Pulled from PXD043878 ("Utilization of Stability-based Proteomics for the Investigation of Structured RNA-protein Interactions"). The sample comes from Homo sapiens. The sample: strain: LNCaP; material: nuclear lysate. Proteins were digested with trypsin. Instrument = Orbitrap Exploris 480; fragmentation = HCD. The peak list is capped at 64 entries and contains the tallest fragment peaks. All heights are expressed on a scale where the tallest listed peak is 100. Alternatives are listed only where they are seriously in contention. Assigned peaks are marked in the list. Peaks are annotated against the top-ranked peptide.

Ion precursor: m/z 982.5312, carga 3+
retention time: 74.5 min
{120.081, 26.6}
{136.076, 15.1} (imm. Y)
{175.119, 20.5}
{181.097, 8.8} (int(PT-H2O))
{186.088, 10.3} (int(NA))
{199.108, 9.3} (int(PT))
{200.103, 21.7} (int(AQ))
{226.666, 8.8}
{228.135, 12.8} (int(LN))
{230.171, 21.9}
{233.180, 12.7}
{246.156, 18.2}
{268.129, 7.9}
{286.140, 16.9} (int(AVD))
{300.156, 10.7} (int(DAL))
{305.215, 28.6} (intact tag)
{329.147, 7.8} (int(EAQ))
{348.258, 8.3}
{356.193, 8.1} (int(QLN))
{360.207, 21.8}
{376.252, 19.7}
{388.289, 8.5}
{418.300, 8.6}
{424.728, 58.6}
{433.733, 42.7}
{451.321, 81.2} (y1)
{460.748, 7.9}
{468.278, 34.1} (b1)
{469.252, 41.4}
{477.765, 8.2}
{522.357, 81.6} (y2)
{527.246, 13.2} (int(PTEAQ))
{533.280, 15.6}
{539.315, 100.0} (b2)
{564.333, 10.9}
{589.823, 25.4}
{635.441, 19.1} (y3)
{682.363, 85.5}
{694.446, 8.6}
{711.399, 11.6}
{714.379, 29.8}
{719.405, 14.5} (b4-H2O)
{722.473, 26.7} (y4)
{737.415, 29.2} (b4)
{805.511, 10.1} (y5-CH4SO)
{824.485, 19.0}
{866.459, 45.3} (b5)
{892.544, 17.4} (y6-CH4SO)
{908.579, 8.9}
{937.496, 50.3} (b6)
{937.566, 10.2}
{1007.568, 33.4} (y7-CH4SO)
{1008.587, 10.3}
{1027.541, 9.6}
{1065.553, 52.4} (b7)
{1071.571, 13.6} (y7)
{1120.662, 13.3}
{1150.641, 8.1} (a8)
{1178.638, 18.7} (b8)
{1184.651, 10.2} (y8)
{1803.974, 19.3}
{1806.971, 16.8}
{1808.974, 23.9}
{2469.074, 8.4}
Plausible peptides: {"(+304.21)-YAPTEAQLNAVDALIDSM(+15.99)SLAK(+304.21)": "confident, 99%"}
PTMs: a TMTpro tag on the N-terminus, oxidation on M18 and a TMTpro tag on K22; Monoisotopic mass: 2944.5713 Da; Precursor error: +0.2 ppm; Matched intensity: 55%; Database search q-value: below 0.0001; Precursor neutral mass: 2944.572 Da; Stretches of unproven order: P3-T4, N9-L14, D16-M18